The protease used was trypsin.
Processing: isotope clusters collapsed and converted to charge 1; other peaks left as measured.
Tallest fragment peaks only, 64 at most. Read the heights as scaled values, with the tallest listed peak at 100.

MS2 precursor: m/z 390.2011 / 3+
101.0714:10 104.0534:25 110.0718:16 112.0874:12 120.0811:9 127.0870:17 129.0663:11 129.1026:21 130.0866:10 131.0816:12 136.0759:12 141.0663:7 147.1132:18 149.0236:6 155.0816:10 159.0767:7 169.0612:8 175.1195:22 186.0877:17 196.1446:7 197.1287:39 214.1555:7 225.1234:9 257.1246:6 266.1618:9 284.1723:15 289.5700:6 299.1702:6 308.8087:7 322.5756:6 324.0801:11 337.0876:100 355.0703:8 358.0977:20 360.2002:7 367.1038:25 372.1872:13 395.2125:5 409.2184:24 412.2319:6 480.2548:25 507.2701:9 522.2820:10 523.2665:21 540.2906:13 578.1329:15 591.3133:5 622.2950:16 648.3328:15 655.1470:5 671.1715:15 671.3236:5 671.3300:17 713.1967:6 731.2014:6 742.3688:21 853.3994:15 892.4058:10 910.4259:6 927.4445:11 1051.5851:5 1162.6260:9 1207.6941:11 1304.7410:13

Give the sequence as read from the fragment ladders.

Precursor: m/z 390.2011; charge: 3+; neutral mass: 1167.581 Da.

y ladder (C-terminus first), start = water + proton (19.018):
y1 147.1132: +128.0954 = K
y2 284.1723: +137.0591 = H
y3 412.2319: +128.0596 = Q
y4 540.2906: +128.0587 = Q
y5 671.3300: +131.0394 = M
y6 742.3688: +71.0388 = A
y8 927.4445: +185.0757 = possibly A + N, or G + Q
What is left from the last y ion to MH+: 241.14 = possibly L/I + Q

Together the steps give [241.14 Da][185.0757 Da]AMQQHK, with each open stretch written as its mass.

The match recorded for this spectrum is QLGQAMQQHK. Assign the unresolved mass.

The gap of 241.14 is QL, calculated 241.143.
The gap of 185.0757 is GQ, calculated 185.080.
Peptide mass: 1167.582 Da (calculated).

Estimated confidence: firm
Labelled peaks:
147.1132: y1
284.1723: y2
412.2319: y3
540.2906: y4
671.3300: y5
742.3688: y6
927.4445: y8
299.1702: b3
129.1026: y1-H2O
130.0866: y1-NH3
266.1618: y2-H2O
522.2820: y4-H2O
523.2665: y4-NH3
853.3994: y7-NH3
910.4259: y8-NH3
225.1234: b2-NH3
409.2184: b4-H2O
480.2548: b5-H2O
101.0714: a1
214.1555: a2
257.1246: int. GQA
104.0534: imm. M
110.0718: imm. H